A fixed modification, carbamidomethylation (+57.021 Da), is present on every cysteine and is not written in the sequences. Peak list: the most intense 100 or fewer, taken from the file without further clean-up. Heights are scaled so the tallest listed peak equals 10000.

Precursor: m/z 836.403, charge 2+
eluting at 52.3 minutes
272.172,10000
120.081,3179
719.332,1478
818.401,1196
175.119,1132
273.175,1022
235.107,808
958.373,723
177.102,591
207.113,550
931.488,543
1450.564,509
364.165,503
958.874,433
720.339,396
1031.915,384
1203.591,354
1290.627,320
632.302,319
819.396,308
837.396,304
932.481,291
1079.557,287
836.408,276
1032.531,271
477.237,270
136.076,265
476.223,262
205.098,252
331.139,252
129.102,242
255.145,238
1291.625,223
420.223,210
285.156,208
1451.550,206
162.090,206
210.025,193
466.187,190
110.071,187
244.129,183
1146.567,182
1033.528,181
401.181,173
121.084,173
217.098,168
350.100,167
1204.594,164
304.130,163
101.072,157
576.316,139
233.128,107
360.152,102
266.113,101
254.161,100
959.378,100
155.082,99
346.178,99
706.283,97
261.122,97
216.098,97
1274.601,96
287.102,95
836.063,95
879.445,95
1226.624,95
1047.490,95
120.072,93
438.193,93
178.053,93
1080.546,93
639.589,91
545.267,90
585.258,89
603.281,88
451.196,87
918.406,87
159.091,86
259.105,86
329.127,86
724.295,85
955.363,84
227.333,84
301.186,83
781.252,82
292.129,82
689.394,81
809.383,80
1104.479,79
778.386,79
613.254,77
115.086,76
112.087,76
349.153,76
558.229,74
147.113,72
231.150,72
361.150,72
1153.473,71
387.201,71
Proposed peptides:
- FSFSGNTLVSSSADPR - 0.99
Chemical formula: C72H110N20O26
Calculated mass: 1670.7900 Da
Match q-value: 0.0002
Neutral mass: 1670.791 Da
Fragment ions: 112.09 imm R-NH3 | 120.08 imm F | 121.08 imm F iso1 | 175.12 y_1 | 207.11 a_2 | 216.10 int(NT) | 217.10 b_2-H2O | 235.11 b_2 | 254.16 y_2-H2O | 255.15 y_2-NH3 | 259.11 int(SGN) | 272.17 y_2 | 273.18 y_2 iso1 | 292.13 int(FSG) | 360.15 int(SGNT) | 364.17 b_3-H2O | 387.20 y_3 | 451.20 b_4-H2O | 545.27 y_5 | 632.30 y_6 | 719.33 y_7 | 720.34 y_7 iso1 | 724.30 b_7-NH3 | 818.40 y_8 | 836.41 parent++ | 931.49 y_9 | 1032.53 y_10 | 1033.53 y_10 iso1 | 1146.57 y_11 | 1203.59 y_12 | 1204.59 y_12 iso1 | 1290.63 y_13 | 1291.63 y_13 iso1

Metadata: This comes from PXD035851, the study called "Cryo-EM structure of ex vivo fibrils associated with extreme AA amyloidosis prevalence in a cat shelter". The sample was prepared from Felis catus. Experimental condition: strain: domestic short hair; material: kidney; health: AA amyloidosis with renal failure; setting: animal shelter. enzyme=trypsin. Precursors were fragmented using HCD; instrument: Q Exactive.